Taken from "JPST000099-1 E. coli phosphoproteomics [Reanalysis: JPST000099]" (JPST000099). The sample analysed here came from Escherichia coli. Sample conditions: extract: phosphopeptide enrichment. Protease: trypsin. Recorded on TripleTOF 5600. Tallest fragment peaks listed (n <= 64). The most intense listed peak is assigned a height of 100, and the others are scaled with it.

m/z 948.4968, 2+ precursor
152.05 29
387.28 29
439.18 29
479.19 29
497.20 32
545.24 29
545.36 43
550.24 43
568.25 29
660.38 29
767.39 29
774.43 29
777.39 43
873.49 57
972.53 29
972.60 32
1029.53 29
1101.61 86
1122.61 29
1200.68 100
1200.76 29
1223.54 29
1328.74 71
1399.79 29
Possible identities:
  EFGYAQVEVVNDSALVR, probability 90%
Share of listed intensity explained: 53% | Protein match: GMP synthase [glutamine-hydrolyzing] (guaA, P64295) | Protein positions: 107-123 | Precursor neutral mass: 1894.979 Da | Stretches of unproven order: E1-Y4, E8-V9, D12-A14, L15-R17
Peak identities:
152.05 29 ?
387.28 29 y3
439.18 29 ?
479.19 29 ?
497.20 32 ?
545.24 29 ?
545.36 43 ?
550.24 43 b5-H2O
568.25 29 b5
660.38 29 y6
767.39 29 ?
774.43 29 y7
777.39 43 ?
873.49 57 y8
972.53 29 ?
972.60 32 ?
1029.53 29 ?
1101.61 86 y10
1122.61 29 ?
1200.68 100 y11
1200.76 29 ?
1223.54 29 ?
1328.74 71 y12
1399.79 29 y13